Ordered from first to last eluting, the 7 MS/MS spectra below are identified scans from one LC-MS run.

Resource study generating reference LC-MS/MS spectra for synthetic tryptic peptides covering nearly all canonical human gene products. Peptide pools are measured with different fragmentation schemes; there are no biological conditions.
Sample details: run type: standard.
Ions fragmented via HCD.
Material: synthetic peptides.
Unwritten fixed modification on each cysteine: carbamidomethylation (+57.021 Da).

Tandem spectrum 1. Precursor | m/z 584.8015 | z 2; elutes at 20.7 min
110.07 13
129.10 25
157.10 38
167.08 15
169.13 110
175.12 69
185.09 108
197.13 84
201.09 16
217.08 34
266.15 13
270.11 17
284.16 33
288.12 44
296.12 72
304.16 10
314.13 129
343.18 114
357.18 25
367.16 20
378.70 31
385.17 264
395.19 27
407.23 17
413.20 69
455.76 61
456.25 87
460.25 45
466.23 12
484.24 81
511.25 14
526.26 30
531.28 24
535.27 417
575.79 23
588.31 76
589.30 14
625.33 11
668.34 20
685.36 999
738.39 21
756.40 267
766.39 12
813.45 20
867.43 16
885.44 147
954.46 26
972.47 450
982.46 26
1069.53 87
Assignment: VPSEAPGAGVER, probability 99%
PTMs: none; Formula: C49H81N15O18; Precursor mass error: +0.0 ppm; Bond coverage: 10 of 11; Measured neutral mass: 1167.588 Da; Residues whose order the peaks leave open: G9-V10
Matched peaks: 129.10 GV-CO internal | 157.10 GV internal | 167.08 PS-H2O internal | 169.13 a2 | 175.12 y1 | 185.09 PS internal | 197.13 b2 | 201.09 EA internal | 217.08 SE internal | 266.15 b3-H2O | 270.11 SEA-H2O internal | 284.16 b3 | 288.12 SEA internal | 296.12 PSE-H2O internal | 304.16 y2 | 314.13 PSE internal | 343.18 y7++ | 357.18 AGVE internal | 378.70 y8++ | 385.17 PSEA internal | 395.19 b4-H2O | 413.20 b4 | 456.25 a5 | 460.25 y4 | 466.23 b5-H2O | 484.24 b5 | 511.25 PGAGVE internal | 526.26 y11-H2O++ | 531.28 y5 | 535.27 y11++ | 575.79 parent-H2O++ | 588.31 y6 | 668.34 y7-NH3 | 685.36 y7 | 738.39 y8-H2O | 756.40 y8 | 867.43 y9-H2O | 885.44 y9 | 954.46 y10-H2O | 972.47 y10 | 1069.53 y11

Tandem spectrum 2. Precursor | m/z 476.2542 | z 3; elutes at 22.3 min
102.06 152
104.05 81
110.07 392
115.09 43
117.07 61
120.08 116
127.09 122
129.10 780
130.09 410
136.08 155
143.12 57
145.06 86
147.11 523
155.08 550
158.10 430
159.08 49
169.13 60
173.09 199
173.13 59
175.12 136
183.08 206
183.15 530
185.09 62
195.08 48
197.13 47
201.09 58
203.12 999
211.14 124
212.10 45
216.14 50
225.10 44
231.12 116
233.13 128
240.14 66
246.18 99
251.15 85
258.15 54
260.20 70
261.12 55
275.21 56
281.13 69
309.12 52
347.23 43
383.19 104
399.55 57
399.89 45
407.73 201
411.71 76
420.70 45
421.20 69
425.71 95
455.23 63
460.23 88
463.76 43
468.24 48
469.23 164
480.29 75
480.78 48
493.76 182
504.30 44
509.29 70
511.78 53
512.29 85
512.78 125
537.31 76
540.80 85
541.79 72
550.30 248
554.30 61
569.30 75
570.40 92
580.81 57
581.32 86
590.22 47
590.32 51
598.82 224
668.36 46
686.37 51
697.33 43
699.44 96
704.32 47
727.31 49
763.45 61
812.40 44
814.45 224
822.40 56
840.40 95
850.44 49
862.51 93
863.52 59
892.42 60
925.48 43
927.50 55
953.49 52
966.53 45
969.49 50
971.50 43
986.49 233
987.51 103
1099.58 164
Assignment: MVPLGDSRSHSLK, probability 99%
PTMs: none; Formula: C60H103N19O19S; Precursor mass error: +0.7 ppm; Bond coverage: 7 of 12; Measured neutral mass: 1425.741 Da; Residues whose order the peaks leave open: M1-V2, G5-D6, S7-H10
Matched peaks: 104.05 Imm-M | 110.07 Imm-H | 129.10 y1-H2O | 130.09 y1-NH3 | 147.11 y1 | 203.12 a2 | 231.12 b2 | 260.20 y2 | 347.23 y3 | 383.19 PLGD internal | 399.55 y11+++ | 407.73 y7++ | 493.76 y9++ | 550.30 y10++ | 590.32 y11-NH3++ | 598.82 y11++ | 814.45 y7 | 1099.58 y10

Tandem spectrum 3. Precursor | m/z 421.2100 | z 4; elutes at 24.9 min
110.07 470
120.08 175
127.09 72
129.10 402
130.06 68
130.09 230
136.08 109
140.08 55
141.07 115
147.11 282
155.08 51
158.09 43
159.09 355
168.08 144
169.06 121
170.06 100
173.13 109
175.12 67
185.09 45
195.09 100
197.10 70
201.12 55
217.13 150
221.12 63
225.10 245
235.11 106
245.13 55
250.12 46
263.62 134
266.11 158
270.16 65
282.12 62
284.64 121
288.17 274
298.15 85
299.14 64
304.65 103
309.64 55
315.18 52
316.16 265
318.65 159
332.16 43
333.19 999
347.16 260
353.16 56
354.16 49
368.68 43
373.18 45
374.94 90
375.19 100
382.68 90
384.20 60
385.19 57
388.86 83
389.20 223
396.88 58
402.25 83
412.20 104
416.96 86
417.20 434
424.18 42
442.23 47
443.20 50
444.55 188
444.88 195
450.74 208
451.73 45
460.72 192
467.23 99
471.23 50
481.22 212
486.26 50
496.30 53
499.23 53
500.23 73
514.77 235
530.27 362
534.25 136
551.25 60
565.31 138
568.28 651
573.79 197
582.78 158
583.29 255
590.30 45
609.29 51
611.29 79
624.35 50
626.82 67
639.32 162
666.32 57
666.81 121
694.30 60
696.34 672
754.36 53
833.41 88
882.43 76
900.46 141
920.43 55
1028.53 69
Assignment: QGPFSHGAPGRAADWK, probability 99%
PTMs: none; Formula: C75H108N24O21; Precursor mass error: -0.7 ppm; Bond coverage: 10 of 15; Measured neutral mass: 1680.811 Da; Residues whose order the peaks leave open: Q1-G2, P9-R11, A12-D14
Matched peaks: 110.07 Imm-H | 120.08 Imm-F | 127.09 GP-CO internal | 129.10 y1-H2O | 130.09 y1-NH3 | 147.11 y1 | 155.08 GP internal | 158.09 a2 | 159.09 Imm-W | 168.08 b2-H2O | 169.06 b2-NH3 | 195.09 HG internal | 197.10 SH-CO internal | 217.13 PF-CO internal | 225.10 SH internal | 245.13 PF internal | 266.11 b3-NH3 | 282.12 SHG internal | 315.18 y2-H2O | 316.16 y2-NH3 | 318.65 b6-H2O++ | 332.16 PFS internal | 333.19 y2 | 347.16 b7-H2O++ | 353.16 SHGA internal | 374.94 y14++++ | 375.19 y14++++ isotope | 382.68 b8-H2O++ | 389.20 y11+++ | 412.20 b4-H2O | 416.96 parent-NH3++++ | 442.23 y8-NH3++ | 450.74 y8++ | 467.23 y13+++ | 486.26 y9++ | 499.23 b5-H2O | 514.77 y10++ | 568.28 PGRAAD internal | 583.29 y11++ | 590.30 y5 | 609.29 b13-NH3++ | 626.82 y12++ | 666.32 b14-H2O++ | 666.81 b14-NH3++ | 694.30 b7-NH3 | 900.46 y8 | 1028.53 y10

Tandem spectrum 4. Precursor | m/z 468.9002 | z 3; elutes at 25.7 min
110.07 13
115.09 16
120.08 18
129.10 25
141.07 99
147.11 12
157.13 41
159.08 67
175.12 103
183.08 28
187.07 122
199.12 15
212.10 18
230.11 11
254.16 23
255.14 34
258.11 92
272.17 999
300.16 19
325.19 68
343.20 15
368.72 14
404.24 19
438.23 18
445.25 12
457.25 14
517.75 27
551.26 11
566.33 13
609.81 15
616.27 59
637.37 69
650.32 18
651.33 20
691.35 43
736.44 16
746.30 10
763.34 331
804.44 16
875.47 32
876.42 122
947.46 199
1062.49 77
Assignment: ADAIFSQERDPR, probability 90%
PTMs: none; Formula: C59H93N19O21; Precursor mass error: -0.4 ppm; Bond coverage: 5 of 11; Measured neutral mass: 1403.679 Da; Residues whose order the peaks leave open: A1-D2, F5-D10
Matched peaks: 120.08 Imm-F | 159.08 a2 | 175.12 y1 | 187.07 b2 | 230.11 a3 | 254.16 y2-H2O | 255.14 y2-NH3 | 258.11 b3 | 272.17 y2 | 300.16 DAI internal | 517.75 y8++ | 609.81 y10++

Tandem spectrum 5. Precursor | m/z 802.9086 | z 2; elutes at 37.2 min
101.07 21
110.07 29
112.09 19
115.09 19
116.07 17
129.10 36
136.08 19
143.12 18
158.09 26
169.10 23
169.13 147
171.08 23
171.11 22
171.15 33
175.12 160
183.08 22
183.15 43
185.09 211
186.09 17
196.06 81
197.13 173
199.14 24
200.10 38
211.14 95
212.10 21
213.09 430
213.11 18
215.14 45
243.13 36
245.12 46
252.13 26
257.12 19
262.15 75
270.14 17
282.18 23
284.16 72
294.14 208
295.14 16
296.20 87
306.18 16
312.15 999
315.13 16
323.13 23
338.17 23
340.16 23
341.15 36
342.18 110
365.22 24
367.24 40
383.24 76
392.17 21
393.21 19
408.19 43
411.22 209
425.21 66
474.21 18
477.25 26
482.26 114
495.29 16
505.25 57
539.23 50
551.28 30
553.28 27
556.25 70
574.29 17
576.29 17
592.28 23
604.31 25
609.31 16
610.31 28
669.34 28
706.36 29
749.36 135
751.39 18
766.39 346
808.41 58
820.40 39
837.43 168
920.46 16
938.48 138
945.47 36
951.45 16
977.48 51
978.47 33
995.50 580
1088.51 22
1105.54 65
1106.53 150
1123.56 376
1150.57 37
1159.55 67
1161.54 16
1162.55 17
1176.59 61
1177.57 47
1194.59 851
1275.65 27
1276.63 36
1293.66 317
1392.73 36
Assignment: DPVVAQGTAPLMYSR, probability 99%
PTMs: none; Formula: C70H113N19O22S; Precursor mass error: -0.1 ppm; Bond coverage: 13 of 14; Measured neutral mass: 1603.803 Da; Residues whose order the peaks leave open: D1-P2
Matched peaks: 101.07 Imm-Q | 112.09 Imm-R-NH3 | 136.08 Imm-Y | 143.12 VA-CO internal | 158.09 y1-NH3 | 169.10 AP internal | 169.13 PV-CO internal | 171.11 VA internal | 171.15 VV-CO internal | 175.12 y1 | 183.15 PL-CO internal | 185.09 a2 | 186.09 QG internal | 197.13 PV internal | 199.14 VV internal | 200.10 AQ internal | 211.14 PL internal | 213.09 b2 | 245.12 y2-NH3 | 252.13 TAP-H2O internal | 257.12 AQG internal | 262.15 y2 | 270.14 TAP internal | 282.18 APL internal | 284.16 a3 | 294.14 b3-H2O | 296.20 PVV internal | 312.15 b3 | 342.18 PLM internal | 367.24 PVVA internal | 393.21 b4-H2O | 408.19 y3-NH3 | 411.22 b4 | 425.21 y3 | 482.26 b5 | 495.29 PVVAQ internal | 505.25 PLMY internal | 539.23 y4-NH3 | 553.28 y10-H2O++ | 556.25 y4 | 592.28 PLMYS internal | 669.34 y5 | 749.36 y6-NH3 | 766.39 y6 | 820.40 y7-NH3 | 837.43 y7 | 920.46 y8-H2O | 938.48 y8 | 977.48 y9-H2O | 978.47 y9-NH3 | 995.50 y9 | 1105.54 y10-H2O | 1106.53 y10-NH3 | 1123.56 y10 | 1176.59 y11-H2O | 1177.57 y11-NH3 | 1194.59 y11 | 1275.65 y12-H2O | 1276.63 y12-NH3 | 1293.66 y12 | 1392.73 y13

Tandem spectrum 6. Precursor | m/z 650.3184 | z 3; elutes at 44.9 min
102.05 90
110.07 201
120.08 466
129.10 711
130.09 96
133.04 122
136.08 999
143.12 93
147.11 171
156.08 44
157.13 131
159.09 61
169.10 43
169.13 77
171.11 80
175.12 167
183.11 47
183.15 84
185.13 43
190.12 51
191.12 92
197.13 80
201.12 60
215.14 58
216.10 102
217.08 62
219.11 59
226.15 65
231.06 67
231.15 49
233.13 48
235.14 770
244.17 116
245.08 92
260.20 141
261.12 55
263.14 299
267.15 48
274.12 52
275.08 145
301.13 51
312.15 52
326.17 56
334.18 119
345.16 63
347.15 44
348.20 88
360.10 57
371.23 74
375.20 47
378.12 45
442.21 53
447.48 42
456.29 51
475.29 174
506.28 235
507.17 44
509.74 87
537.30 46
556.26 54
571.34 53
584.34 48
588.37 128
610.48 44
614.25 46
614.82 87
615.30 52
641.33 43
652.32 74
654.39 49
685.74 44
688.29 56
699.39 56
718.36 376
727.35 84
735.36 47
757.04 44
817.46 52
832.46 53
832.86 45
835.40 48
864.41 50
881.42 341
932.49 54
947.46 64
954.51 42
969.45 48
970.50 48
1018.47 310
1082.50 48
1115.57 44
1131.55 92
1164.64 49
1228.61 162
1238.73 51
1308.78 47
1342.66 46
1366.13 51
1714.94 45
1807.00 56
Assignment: YVAICNPLHYPDLMSR, probability 99%
PTMs: only the fixed ones; Formula: C87H133N23O24S2; Precursor mass error: -0.1 ppm; Bond coverage: 10 of 15; Measured neutral mass: 1947.933 Da; Residues whose order the peaks leave open: Y1-V2, I4-C5, P11-D12, L13-S15
Matched peaks: 110.07 Imm-H | 133.04 Imm-C(cam) | 136.08 Imm-Y | 175.12 y1 | 235.14 a2 | 263.14 b2 | 326.17 PDL internal | 334.18 b3 | 345.16 AIC internal | 348.20 PLH internal | 506.28 y4 | 509.74 y8++ | 614.82 y10++ | 718.36 y6 | 835.40 b14-H2O++ | 881.42 y7 | 1018.47 y8 | 1131.55 y9 | 1228.61 y10 | 1342.66 y11

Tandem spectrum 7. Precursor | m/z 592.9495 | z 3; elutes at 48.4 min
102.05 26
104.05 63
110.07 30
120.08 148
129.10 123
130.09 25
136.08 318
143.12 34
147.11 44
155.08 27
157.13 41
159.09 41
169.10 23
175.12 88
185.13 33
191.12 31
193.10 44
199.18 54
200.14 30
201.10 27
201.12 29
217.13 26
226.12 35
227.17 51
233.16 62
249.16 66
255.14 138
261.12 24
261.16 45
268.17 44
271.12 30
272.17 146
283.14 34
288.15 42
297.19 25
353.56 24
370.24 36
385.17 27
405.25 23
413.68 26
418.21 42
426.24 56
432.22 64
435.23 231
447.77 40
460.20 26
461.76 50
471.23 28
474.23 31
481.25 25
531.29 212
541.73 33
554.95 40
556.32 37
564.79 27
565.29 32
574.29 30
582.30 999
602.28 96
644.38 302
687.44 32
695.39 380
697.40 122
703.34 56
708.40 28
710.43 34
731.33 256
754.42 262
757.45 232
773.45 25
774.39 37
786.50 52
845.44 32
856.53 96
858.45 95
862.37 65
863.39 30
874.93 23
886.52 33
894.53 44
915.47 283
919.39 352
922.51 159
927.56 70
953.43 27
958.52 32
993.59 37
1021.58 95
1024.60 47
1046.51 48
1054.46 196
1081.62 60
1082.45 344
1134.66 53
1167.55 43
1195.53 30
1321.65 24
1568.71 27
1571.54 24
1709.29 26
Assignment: MRWQEMGYIFYPR, probability 99%
PTMs: none; Formula: C83H117N21O19S2; Precursor mass error: -0.5 ppm; Bond coverage: 11 of 12; Measured neutral mass: 1775.827 Da; Residues whose order the peaks leave open: M1-R2
Matched peaks: 102.05 Imm-E | 104.05 Imm-M | 120.08 Imm-F | 136.08 Imm-Y | 159.09 Imm-W | 175.12 y1 | 233.16 IF-CO internal | 255.14 y2-NH3 | 261.12 YP internal | 261.16 IF internal | 271.12 b2-NH3 | 272.17 y2 | 283.14 y4-NH3++ | 288.15 b2 | 418.21 y3-NH3 | 435.23 y3 | 460.20 b7++ | 474.23 b3 | 481.25 GYIF internal | 541.73 b8++ | 582.30 y4 | 602.28 b4 | 695.39 y5 | 703.34 a5 | 731.33 b5 | 858.45 y6 | 862.37 b6 | 915.47 y7 | 919.39 b7 | 1046.51 y8 | 1054.46 a8 | 1082.45 b8 | 1167.55 a9 | 1195.53 b9